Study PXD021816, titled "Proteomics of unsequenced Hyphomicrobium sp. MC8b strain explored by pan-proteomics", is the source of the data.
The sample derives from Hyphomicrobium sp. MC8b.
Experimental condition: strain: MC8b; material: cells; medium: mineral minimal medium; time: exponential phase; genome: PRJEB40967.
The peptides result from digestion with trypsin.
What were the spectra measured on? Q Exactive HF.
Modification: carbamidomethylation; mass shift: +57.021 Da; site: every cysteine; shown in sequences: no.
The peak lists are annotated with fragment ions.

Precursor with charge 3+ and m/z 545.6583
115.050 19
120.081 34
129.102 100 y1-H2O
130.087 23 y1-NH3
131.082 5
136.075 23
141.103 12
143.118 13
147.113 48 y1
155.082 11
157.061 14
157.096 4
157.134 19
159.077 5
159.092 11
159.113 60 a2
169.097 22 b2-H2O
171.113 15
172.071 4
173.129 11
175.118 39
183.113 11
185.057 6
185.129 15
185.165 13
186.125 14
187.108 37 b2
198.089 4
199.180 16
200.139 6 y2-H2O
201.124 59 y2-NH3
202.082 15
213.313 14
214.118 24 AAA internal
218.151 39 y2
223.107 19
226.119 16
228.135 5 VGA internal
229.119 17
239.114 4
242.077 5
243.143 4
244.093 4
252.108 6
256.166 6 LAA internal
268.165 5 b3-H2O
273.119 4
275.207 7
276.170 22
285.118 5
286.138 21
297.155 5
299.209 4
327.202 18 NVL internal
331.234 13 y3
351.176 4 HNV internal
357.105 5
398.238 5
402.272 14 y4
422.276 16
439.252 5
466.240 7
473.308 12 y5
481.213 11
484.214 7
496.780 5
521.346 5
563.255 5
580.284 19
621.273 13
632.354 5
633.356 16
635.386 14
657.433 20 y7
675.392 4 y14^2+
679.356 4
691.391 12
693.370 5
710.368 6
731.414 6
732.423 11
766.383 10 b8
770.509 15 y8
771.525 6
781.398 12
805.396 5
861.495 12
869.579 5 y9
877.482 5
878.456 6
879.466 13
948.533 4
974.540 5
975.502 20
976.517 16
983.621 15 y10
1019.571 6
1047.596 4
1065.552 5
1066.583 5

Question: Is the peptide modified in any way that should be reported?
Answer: No, none to report.

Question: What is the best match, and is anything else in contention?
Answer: VSVGATHNVLLAAALAK
Confidence: almost certain, 99%
Not ruled out: none in contention

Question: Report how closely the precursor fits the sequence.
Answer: Calculated m/z 545.6578 implies an error of +0.9 ppm.